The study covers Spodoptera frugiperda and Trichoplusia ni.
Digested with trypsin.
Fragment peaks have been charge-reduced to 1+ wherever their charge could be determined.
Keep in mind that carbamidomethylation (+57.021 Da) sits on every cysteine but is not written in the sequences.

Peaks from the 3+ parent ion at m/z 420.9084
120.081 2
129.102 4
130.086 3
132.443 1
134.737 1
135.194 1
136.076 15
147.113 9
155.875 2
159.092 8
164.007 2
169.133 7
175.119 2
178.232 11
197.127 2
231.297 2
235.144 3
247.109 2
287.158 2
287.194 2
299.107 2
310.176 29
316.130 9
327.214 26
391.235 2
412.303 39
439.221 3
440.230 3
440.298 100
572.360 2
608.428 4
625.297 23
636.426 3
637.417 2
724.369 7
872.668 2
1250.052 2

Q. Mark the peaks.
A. 129.102 y1-H2O | 130.086 y1-NH3 | 136.076 imm(Y) | 147.113 y1 | 159.092 imm(W) | 169.133 internal PV-CO | 197.127 internal PV | 310.176 y2 | 316.130 internal WE | 327.214 b3 | 412.303 a4 | 439.221 y3 | 440.298 b4 | 625.297 y4 | 724.369 y5

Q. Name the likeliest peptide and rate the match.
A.
* RLGLPVWEYK | 0.99

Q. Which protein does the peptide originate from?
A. RNA helicase (LOC118278705, A0A9R0ESP0, Spodoptera frugiperda), residues 74 to 83; the same sequence is also encoded elsewhere (other genes: 2).

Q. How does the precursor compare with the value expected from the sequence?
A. The computed m/z is 420.9082; the error is therefore +0.6 ppm.

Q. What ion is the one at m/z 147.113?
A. What appears at m/z 147.113 is y1, namely the last residue (K), charge 1+.